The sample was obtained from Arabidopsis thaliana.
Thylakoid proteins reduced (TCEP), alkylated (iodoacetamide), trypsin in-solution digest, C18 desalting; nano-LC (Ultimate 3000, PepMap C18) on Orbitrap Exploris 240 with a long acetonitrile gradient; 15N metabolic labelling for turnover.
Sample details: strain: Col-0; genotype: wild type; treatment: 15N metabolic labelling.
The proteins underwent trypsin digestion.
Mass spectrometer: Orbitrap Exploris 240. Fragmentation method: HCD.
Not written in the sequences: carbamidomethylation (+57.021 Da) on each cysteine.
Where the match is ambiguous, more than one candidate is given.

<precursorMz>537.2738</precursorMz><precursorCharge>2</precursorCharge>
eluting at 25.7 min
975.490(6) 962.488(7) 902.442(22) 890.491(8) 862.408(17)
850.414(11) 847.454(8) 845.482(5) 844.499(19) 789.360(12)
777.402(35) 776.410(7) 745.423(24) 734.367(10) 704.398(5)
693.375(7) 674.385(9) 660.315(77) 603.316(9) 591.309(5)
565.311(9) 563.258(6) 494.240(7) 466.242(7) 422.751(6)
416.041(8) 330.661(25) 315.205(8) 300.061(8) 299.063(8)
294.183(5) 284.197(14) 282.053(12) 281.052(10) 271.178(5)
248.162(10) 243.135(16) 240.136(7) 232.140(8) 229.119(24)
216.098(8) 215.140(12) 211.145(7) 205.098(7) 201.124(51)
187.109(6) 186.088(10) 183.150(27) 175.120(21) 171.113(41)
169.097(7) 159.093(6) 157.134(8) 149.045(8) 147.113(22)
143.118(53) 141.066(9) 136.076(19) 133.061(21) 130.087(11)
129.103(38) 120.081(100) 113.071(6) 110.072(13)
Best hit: HNTIVQTFN, probability 0.45
Labelled peaks: 110.072: immonium H | 120.081: immonium F | 133.061: y1 | 466.242: b4 | 565.311: b5 | 693.375: b6 | 776.410: b7-H2O | 777.402: b7-NH3